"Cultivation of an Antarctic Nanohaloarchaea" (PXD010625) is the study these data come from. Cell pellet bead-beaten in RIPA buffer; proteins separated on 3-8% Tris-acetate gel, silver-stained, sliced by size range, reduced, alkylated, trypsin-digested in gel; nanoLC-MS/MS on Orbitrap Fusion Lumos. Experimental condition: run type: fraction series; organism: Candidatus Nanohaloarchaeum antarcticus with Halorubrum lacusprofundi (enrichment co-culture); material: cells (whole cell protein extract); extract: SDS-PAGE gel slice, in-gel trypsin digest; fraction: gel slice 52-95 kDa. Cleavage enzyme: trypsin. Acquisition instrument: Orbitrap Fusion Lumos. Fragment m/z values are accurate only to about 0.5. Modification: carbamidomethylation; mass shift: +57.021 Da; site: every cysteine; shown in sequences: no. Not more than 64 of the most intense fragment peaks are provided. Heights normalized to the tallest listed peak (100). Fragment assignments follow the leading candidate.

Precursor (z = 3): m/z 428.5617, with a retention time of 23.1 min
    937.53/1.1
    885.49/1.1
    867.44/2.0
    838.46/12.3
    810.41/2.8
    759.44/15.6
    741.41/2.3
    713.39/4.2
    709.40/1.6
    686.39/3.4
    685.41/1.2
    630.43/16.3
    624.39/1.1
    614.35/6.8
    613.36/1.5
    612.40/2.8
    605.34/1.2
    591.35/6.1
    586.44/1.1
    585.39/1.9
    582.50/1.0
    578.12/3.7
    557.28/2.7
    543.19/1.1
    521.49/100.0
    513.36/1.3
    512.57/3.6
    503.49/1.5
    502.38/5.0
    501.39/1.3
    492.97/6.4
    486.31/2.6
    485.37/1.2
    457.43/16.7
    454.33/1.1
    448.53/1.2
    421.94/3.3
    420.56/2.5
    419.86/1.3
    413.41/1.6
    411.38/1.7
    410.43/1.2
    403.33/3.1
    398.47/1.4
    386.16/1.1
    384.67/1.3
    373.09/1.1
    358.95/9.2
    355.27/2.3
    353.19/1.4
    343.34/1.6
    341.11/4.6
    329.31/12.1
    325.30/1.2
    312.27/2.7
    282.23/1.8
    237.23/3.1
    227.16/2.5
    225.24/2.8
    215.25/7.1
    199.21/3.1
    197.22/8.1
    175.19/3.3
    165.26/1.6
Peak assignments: 175.19 y1, 225.24 b2-18, 312.27 y3-17, 329.31 y3, 355.27 b7-18^2, 421.94 y7^2, 457.43 y8^2, 492.97 y9^2, 521.49 y10^2, 557.28 y5, 578.12 y11^2, 686.39 y6, 838.46 b8-18
Peptide matches:
#1 EIGAAREEVPGR, very strong, 99%
Modified residues: none
Molecular formula: C53H90N18O19
Monoisotopic mass: 1282.6630 Da
Matched intensity: 53%
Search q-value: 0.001
Precursor neutral mass: 1282.663 Da